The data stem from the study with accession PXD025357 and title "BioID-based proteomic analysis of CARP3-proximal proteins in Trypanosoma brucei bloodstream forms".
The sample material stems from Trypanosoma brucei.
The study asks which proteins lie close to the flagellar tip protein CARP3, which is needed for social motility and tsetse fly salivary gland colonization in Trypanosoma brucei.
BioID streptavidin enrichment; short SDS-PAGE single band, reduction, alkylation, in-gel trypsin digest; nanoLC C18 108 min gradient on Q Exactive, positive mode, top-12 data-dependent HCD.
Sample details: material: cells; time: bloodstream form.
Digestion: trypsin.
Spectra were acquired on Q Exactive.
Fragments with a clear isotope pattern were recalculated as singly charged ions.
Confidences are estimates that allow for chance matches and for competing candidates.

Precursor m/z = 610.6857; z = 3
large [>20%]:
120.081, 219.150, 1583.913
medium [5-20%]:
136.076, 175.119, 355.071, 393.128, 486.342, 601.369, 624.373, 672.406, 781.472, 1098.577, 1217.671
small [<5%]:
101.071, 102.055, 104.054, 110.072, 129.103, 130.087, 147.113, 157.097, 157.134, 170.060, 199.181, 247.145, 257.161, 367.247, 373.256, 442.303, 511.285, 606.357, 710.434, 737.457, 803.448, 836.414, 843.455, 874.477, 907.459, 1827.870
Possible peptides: {"FVPLRPFVAMADLVVR": "very high"}
Modifications: none
Formula: C87H140N22O19S
Error: -1.8 ppm
Bonds covered: 10 of 15
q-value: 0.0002
Protein: Abnormal spindle-like microcephaly-associated protein ASH domain-containing protein (Tb06.3D8.330, Q583U1)
Residues: 2585-2600
Protein's organism: Trypanosoma brucei
Residues whose order the peaks leave open: F1-V2, P3-R5, F7-V8
Annotated peaks: {"imm. M": 104.05, "imm. F": 120.08, "y1": 175.12, "a2": 219.15, "b2": 247.15, "y2-NH3": 257.16, "int. PLR": 367.25, "y3": 373.26, "y4": 486.34, "y5": 601.37, "y6": 672.41, "b6": 710.43, "y7": 803.45, "y8": 874.48, "y11": 1217.67, "y14": 1583.91}